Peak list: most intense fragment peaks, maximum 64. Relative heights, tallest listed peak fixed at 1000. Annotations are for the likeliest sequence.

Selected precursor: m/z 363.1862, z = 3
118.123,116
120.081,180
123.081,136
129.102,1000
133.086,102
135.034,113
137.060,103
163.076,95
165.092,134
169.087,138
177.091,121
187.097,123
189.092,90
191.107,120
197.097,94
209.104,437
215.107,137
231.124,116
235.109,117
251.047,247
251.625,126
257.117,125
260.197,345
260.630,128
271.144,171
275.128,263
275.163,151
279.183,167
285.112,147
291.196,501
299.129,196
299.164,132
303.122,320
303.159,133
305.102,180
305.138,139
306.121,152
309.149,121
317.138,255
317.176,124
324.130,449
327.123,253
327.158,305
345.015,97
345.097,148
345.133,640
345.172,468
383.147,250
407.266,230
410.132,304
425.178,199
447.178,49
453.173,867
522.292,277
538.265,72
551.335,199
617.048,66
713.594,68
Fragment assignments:
- b4, 453.17
- b3, 324.13
- b2, 209.10
- y2, 260.20
- y4, 522.29
- y3, 407.27
- a4, 425.18
- imm F, 120.08
- b3-H2O, 306.12
Call: AHDELDFKL
Reliability: secure
Error: +2.0 ppm
Bond coverage: 6 of 8
Source protein: Nuclear factor of activated T-cells, cytoplasmic 3 (NFATC3, Q12968)
Taxon: Homo sapiens

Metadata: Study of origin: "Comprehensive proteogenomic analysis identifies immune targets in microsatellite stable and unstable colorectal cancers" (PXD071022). Sampled organism(s): Homo sapiens. HLA class I immunopeptidomics of primary colorectal tumours was combined with matched RNA-seq. The aim was to find tumour-associated and aberrantly expressed tumour-specific antigens, and to test whether microsatellite-stable tumours are antigen poor compared with microsatellite-unstable ones. Each tumour gave one immunoprecipitation, injected twice. The sample: material: primary tumor tissue (colon); clinical group: colorectal adenocarcinoma; extract: HLA class I peptides (W6/32 immunoprecipitation). The peptides under study were measured in the absence of a protease digestion step. Measurements were performed with Orbitrap Ascend as the instrument.